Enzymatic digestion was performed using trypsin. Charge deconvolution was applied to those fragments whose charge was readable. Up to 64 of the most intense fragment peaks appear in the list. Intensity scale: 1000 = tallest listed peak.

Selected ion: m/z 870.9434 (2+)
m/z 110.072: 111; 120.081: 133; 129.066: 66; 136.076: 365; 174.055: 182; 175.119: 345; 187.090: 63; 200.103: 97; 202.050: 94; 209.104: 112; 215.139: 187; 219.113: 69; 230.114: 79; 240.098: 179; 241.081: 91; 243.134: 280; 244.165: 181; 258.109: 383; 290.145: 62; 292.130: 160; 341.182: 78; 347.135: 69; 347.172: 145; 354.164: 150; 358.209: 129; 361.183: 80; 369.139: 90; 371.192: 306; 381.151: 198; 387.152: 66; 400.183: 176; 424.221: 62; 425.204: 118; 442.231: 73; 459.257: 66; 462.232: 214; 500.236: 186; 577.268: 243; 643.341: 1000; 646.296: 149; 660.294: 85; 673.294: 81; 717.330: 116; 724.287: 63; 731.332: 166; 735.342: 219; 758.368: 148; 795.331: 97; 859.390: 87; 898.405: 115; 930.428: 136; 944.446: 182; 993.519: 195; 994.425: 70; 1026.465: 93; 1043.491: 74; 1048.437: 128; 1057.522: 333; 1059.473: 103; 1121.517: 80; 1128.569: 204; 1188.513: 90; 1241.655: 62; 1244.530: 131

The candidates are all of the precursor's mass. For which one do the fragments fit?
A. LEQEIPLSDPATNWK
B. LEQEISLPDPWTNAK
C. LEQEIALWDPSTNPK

(C)
Ion types: b and y; matched: 5 for A, 5 for B and 12 for C.

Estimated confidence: high
Peak labels: 244.165 y2, 358.209 y3, 459.257 y4, 643.341 y6, 758.368 y7, 944.446 y8, 1057.522 y9, 1128.569 y10, 1241.655 y11, 243.134 b2, 371.192 b3, 500.236 b4, 341.182 y3-17, 442.231 y4-17, 354.164 b3-17, 215.139 a2, 369.139 internal EQE-18, 387.152 internal EQE, 400.183 internal PSTN